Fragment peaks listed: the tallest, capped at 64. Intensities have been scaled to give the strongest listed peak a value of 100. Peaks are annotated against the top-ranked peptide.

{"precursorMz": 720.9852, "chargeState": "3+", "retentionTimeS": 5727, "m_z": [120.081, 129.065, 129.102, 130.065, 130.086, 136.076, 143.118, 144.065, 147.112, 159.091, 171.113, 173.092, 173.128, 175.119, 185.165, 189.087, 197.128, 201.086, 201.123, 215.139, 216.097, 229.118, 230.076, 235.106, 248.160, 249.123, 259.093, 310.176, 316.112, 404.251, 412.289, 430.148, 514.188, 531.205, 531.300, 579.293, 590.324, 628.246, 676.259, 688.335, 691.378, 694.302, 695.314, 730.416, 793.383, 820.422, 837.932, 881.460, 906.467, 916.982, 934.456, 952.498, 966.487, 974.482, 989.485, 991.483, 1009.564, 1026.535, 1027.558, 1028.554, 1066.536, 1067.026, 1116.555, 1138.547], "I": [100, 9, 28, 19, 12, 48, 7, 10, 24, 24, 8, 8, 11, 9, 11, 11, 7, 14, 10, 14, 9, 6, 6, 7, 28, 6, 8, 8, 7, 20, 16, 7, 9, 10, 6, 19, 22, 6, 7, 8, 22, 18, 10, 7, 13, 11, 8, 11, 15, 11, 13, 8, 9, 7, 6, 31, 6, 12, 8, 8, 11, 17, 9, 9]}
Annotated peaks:
  147.112 y1 +K
  248.160 y2 +T
  404.251 y4 +GV
  590.324 y5 +W
  691.378 y6 +T
  820.422 y7 +E
  934.456 y8 +N
  991.483 y9 +G
  1138.547 y10 +F
  216.097 b2 +TN
  531.205 b5 +DEA
  129.102 y1-H2O
  130.086 y1-NH3
  676.259 b6-H2O
  173.092 int EA-CO
  173.128 int VT-CO
  201.086 int EA
  201.123 int VT
  230.076 int ND
  235.106 int AY
  259.093 int EE
  316.112 int DEA
  120.081 immonium F
  136.076 immonium Y
  159.091 immonium W
Suggested sequence: TNDEAYAEEFGNETWGVTK
How sure: very strong
Competing matches: none
Mods: none | Chemical formula: C94H133N23O36 | Calculated mass: 2159.9284 Da | Intensity explained: 56% | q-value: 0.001 | Source protein: Calreticulin (CALR, P27797) | Residues: 333-351 | Organism: Homo sapiens | Order not shown by the fragments: T1-N2, D3-A5, Y6-E9, G16-V17

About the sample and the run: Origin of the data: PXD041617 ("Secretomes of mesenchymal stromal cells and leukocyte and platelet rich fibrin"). organism=Homo sapiens. Recorded for this sample: material: L-PRF conditioned medium; extract: conditioned medium, 3 kDa ultrafiltration. The proteins underwent trypsin digestion. The fragmentation method was HCD, and the measurements were made on LTQ Orbitrap Elite.